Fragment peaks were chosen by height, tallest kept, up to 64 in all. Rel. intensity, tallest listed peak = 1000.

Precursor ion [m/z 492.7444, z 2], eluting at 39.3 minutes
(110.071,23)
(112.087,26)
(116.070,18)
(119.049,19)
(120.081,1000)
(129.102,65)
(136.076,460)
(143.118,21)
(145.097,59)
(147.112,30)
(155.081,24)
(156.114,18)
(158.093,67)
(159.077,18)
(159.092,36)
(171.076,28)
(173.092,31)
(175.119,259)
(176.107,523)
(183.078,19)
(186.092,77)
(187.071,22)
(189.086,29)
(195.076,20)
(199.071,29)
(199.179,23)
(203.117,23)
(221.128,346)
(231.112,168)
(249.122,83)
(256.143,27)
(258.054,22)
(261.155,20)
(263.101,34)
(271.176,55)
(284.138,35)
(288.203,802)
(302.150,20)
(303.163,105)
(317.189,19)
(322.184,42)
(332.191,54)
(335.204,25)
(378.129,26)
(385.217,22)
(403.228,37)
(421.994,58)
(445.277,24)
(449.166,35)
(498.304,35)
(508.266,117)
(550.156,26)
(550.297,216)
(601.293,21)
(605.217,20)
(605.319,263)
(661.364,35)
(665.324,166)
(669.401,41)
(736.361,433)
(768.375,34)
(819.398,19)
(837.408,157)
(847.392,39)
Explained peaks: 175.119 y1 | 288.203 y2 | 403.228 y3 | 550.297 y4 | 665.324 y5 | 736.361 y6 | 837.408 y7 | 249.122 b2 | 158.093 y1-17 | 271.176 y2-17 | 385.217 y3-18 | 819.398 y7-18 | 231.112 b2-18 | 302.150 b3-18 | 221.128 a2 | 145.097 int(TA-28) | 155.081 int(TA-18) | 159.077 int(AD-28) | 173.092 int(TA) | 187.071 int(AD) | 263.101 int(DF) | 378.129 int(DFD) | 449.166 int(ADFD) | 112.087 imm. R-17 | 120.081 imm. F
Proposed peptides:
1. FTADFDLR | 99%
Chemical formula: C45H65N11O14; Calculated mass: 983.4712 Da; Mass error: +3.0 ppm; Cleavages seen: 7 of 7; Observed mass: 983.474 Da; Order not fixed by the main ion series: none

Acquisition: The peptides come from proteins digested with trypsin. The instrument in this experiment was Q Exactive; ions were fragmented by HCD.